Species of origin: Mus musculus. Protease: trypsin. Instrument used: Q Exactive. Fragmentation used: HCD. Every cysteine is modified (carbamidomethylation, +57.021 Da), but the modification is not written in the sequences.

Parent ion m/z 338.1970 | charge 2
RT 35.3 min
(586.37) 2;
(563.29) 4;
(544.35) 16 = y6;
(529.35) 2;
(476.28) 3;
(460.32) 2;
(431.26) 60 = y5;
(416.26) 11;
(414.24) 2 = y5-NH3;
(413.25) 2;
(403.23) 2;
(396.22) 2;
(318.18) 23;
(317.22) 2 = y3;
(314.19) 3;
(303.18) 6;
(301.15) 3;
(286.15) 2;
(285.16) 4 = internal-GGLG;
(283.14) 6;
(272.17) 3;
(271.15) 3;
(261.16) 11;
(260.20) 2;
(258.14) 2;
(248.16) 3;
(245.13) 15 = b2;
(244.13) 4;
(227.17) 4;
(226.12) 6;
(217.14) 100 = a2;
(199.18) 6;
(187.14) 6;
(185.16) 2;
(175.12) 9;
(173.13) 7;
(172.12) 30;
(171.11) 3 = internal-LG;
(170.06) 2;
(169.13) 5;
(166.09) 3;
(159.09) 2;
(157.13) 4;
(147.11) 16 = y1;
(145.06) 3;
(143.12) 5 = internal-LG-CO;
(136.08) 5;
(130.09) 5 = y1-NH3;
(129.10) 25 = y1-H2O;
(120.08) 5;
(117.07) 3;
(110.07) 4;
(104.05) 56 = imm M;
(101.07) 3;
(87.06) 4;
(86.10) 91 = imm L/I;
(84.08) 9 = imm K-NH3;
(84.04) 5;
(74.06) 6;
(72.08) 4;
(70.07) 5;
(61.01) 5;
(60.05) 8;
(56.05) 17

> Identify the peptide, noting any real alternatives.
MLGGLGK (prob. 90%)